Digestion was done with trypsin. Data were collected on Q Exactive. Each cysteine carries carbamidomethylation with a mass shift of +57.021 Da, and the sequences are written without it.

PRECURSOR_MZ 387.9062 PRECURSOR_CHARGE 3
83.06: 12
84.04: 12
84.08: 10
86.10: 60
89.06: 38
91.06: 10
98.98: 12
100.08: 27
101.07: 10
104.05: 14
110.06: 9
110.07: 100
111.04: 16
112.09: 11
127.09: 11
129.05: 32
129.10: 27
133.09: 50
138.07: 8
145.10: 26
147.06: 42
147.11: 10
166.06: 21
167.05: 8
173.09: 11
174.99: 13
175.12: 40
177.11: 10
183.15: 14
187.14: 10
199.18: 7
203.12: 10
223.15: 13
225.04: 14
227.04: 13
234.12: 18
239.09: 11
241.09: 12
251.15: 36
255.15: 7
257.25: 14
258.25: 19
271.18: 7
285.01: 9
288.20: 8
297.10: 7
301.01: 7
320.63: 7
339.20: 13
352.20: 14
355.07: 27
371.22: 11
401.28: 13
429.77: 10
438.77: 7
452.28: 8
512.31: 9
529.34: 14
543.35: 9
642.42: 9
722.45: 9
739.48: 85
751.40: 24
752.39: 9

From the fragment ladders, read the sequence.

Precursor: m/z 387.9062; charge: 3+; neutral mass: 1160.697 Da.

y ladder from the C-terminus, baseline water + proton = 19.018:
y1 175.12: +156.10 = R
y2 288.20: +113.08 = L/I
y3 401.28: +113.08 = L/I
y4 529.34: +128.06 = Q
y5 642.42: +113.08 = L/I
y6 739.48: +97.06 = P
What remains between the final y ion and the whole peptide (MH+)? 422.22 = an unresolved gap

Putting the steps together: {422.22}PLQLLR. This is not a full sequence. L stands for leucine or isoleucine, which have the same mass.

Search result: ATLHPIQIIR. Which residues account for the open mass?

- ATLH: calculated 422.228, observed 422.22
Peptide mass: 1160.703 Da (calculated).

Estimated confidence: almost certain
Assigned peaks: 84.04: immonium Q-17; 86.10: immonium L/I; 101.07: immonium Q; 110.07: immonium H; 112.09: immonium R-17; 145.10: a2; 173.09: b2; 175.12: y1; 271.18: y2-17; 288.20: y2; 339.20: internal PIQ; 352.20: internal TLH; 401.28: y3; 452.28: internal PIQI; 512.31: y4-17; 529.34: y4; 642.42: y5; 722.45: y6-17; 739.48: y6